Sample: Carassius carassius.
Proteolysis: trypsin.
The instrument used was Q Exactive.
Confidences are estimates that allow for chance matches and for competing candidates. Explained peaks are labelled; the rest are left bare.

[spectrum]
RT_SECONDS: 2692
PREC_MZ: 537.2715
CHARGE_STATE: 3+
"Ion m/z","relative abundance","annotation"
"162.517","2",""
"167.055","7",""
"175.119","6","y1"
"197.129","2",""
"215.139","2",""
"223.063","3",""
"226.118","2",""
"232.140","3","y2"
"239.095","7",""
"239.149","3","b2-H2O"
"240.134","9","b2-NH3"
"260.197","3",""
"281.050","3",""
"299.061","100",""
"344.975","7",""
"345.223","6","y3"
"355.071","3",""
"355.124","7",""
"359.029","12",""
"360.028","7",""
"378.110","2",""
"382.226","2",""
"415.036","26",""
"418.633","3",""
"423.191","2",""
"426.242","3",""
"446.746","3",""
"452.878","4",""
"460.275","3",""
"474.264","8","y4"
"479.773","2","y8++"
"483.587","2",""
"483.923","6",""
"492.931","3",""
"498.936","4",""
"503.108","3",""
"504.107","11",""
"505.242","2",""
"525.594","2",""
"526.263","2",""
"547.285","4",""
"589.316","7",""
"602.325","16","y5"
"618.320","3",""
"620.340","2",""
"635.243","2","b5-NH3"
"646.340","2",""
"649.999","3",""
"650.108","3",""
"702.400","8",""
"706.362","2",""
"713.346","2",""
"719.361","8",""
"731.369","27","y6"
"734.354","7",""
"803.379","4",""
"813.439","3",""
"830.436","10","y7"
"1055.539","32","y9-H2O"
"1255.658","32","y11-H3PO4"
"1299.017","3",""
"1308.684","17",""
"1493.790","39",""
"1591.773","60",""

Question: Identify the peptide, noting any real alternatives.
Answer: QKS(+79.97)LDKVEQELGR
Confidence: 99%

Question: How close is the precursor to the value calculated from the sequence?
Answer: The expected m/z is 537.2697, making the error +3.4 ppm.

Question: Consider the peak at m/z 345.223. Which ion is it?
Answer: m/z 345.223: y3, the last 3 residues (LGR), charge 1+.